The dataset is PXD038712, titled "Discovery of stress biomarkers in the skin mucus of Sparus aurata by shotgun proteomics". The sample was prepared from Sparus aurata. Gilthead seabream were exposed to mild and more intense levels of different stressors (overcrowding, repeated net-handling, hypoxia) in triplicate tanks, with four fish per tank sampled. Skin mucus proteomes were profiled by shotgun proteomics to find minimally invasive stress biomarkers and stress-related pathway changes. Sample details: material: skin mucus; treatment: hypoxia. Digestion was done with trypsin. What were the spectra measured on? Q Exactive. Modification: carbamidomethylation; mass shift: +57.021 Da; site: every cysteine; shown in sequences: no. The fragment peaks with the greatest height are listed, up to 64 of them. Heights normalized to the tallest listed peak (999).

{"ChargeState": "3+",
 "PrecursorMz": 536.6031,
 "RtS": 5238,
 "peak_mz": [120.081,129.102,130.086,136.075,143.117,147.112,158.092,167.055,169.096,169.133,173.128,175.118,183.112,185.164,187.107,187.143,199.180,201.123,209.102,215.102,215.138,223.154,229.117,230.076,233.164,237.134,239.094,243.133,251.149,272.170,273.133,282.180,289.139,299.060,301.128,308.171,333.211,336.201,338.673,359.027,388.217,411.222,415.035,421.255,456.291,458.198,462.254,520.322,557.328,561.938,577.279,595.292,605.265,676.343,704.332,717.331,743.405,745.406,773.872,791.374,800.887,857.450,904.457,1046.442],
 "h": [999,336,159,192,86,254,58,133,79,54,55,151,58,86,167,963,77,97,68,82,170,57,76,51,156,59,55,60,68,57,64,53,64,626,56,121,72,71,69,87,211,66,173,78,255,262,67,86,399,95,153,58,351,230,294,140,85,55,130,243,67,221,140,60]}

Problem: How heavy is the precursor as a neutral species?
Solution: 1606.787 Da, the result of (m/z minus 1.00728) times 3.

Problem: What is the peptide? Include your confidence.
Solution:
1. GREDFVLDVDESVK (prob. 99%)

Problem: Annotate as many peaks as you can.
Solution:
immonium F: 120.08
y1-H2O: 129.10
y1-NH3: 130.09
y1: 147.11
y3: 333.21
b4: 458.20
y4: 462.25
y5: 577.28
b5: 605.27
y6: 676.34
b6: 704.33
y7: 791.37
y8: 904.46

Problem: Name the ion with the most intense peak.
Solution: That's immonium F at m/z 120.081, in other words the immonium ion of phenylalanine.

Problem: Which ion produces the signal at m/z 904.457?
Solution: That peak, m/z 904.457, is y8: the last 8 residues (LDVDESVK), charge 1+.

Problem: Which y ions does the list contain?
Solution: y1, y3, y4, y5, y6, y7 and y8.